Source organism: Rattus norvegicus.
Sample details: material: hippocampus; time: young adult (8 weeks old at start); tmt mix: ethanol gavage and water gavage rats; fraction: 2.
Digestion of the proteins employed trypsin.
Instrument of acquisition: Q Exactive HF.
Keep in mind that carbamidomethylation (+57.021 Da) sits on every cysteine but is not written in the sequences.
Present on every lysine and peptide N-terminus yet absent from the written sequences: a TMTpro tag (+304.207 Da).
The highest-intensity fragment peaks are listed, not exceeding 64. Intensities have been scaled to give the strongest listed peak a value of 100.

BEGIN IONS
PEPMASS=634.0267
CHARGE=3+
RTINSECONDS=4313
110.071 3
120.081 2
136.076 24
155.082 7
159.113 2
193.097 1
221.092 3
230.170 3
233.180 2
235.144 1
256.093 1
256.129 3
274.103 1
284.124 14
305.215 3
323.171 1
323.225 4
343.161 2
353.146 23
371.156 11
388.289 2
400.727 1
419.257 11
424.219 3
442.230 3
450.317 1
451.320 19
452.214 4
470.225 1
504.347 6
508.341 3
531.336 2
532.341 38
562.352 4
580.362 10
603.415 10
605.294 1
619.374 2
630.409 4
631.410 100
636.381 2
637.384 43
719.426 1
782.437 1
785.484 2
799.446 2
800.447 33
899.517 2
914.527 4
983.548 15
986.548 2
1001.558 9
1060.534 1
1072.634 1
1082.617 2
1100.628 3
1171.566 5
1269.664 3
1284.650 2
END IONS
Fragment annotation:
136.08	immonium Y
155.08	int(PG)
193.10	int(YG-CO)
221.09	int(YG)
256.09	int(GES-H2O)
274.10	int(GES)
284.12	int(PGE)
305.22	intact tag
371.16	int(PGES)
400.73	y4^2
419.26	b1
451.32	y1
470.23	int(PGESV)
504.35	a2
532.34	b2
562.35	y2-H2O
580.36	y2
603.42	a3
619.37	y3-H2O
631.41	b3
637.38	y3
782.44	y4-H2O
785.48	b5
800.45	y4
899.52	y5
914.53	b6
983.55	b7-H2O
986.55	y6
1001.56	b7
1072.63	a8
1082.62	b8-H2O
1100.63	b8
1269.66	y9
Peptide: NLVPGESVYGEK
Reliability: secure
PTMs: only the fixed ones
Molecular formula: C73[13C]14H140N16[15N]4O26
Mass error: -0.8 ppm
Intensity explained: 83%
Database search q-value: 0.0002
From protein: rRNA 2'-O-methyltransferase fibrillarin (Fbl, P22509)
Measured neutral mass: 1899.058 Da
Order taken from the database: P4-G5